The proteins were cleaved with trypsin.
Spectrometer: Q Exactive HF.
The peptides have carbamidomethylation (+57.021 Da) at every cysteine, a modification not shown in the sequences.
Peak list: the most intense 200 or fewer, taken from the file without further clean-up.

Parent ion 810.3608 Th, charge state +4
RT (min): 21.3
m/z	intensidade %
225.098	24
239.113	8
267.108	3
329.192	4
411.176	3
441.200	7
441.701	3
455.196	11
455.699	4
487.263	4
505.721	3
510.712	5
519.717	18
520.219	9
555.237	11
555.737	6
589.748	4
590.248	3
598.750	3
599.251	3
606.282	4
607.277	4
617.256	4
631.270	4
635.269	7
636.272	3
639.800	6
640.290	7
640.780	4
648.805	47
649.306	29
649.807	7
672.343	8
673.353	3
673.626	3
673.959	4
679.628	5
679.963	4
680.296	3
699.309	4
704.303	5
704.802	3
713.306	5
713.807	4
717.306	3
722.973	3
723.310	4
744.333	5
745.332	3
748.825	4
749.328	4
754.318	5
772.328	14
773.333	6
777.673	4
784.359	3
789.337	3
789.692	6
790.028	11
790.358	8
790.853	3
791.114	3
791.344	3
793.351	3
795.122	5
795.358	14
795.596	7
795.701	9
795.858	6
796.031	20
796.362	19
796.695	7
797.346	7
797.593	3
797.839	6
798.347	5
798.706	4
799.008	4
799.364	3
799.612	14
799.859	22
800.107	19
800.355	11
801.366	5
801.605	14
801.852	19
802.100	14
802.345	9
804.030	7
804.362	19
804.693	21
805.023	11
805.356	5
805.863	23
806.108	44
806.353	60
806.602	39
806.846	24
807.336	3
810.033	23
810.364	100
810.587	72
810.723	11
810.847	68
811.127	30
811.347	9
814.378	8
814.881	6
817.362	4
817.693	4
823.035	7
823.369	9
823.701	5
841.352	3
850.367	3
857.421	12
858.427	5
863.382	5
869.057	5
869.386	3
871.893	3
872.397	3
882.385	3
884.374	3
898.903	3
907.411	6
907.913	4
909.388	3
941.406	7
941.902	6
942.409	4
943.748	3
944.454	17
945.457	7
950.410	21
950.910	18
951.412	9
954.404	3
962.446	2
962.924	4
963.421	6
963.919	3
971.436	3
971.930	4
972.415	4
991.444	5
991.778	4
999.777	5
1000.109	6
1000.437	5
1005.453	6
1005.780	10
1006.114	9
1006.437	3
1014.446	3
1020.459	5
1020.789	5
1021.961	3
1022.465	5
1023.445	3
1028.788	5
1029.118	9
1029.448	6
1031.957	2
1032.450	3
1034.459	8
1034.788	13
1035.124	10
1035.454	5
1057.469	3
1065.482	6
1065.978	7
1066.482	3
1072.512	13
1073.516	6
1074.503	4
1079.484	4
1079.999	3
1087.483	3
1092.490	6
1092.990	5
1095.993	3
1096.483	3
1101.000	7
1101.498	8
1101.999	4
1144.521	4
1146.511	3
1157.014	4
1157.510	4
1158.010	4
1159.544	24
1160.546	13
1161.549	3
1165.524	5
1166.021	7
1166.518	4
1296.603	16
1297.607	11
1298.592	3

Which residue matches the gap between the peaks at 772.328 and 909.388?
The observed gap, 137.060, agrees with the residue mass of histidine (H), 137.059.

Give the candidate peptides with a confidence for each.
{"HSWSHHHEASTQADSSR[+0.9840]HSQSGQGQSAGPR": "90%"}

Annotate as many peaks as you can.
810.364 prec++++ | 806.353 prec-NH3++++ iso1 | 648.805 y13++ | 806.108 prec-NH3++++ | 806.602 prec-NH3++++ iso2 | 649.306 y13++ iso1 | 1159.544 y12 | 225.098 b2 | 806.846 prec-NH3++++ iso3 | 805.863 prec-H2O++++ | 519.717 b8++ | 944.454 y10 | 1296.603 y13 | 772.328 b6 | 1072.512 y11 | 1160.546 y12 iso1 | 1034.788 y29+++ iso1 | 857.421 y9 | 455.196 b7++ | 555.237 b9++ | 1297.607 y13 iso1 | 1035.124 y29+++ iso2 | 1005.780 y28+++ iso1 | 823.369 y24+++ iso1 | 1006.114 y28+++ iso2 | 520.219 b8++ iso1 | 672.343 y7 | 239.113 internal HE-CO | 1101.498 y22++ iso1 | 1034.459 y29+++ | 814.378 y16++ | 945.457 y10 iso1 | 823.035 y24+++ | 649.807 y13++ iso2 | 635.269 b5 | 640.290 y13-NH3++ | 1101.000 y22++ | 1065.978 y21++ iso1 | 1166.021 y23++ iso1 | 907.411 y18++ | 639.800 y13-H2O++ | 1073.516 y11 iso1 | 1005.453 y28+++ | 814.881 y16++ iso1 | 773.333 b6 iso1 | 1065.482 y21++ | 1092.490 y22-NH3++ | 555.737 b9++ iso1 | 754.318 b6-H2O | 713.306 b12++ | 1092.990 y22-NH3++ iso1 | 1165.524 y23++ | 510.712 b8-H2O++ | 1035.454 y29+++ iso3 | 704.303 b12-H2O++ | 863.382 y17-NH3++ | 744.333 a6 | 1022.465 y20++ iso1 | 823.701 y24+++ iso2 | 858.427 y9 iso1 | 1157.014 y23-NH3++ | 748.825 b13++ | 971.930 y19++ iso1 | 907.913 y18++ iso1 | 487.263 y5 | 589.748 b10-H2O++ | 329.192 y3 | 1101.999 y22++ iso2 | 723.310 b19+++ iso1 | 455.699 b7++ iso1 | 749.328 b13++ iso1 | 607.277 a5 | 617.256 b5-H2O | 1157.510 y23-NH3++ iso1 | 713.807 b12++ iso1 | 1166.518 y23++ iso2 | 1158.010 y23-NH3++ iso2 | 590.248 b10-H2O++ iso1 | 871.893 y17++ | 1021.961 y20++ | 971.436 y19++ | 872.397 y17++ iso1 | 898.903 y18-NH3++ | 411.176 b3 | 1066.482 y21++ iso2 | 598.750 b10++ | 1161.549 y12 iso2 | 745.332 a6 iso1 | 704.802 b12-H2O++ iso1 | 636.272 b5 iso1 | 722.973 b19+++ | 909.388 b7 | 599.251 b10++ iso1 | 267.108 internal HE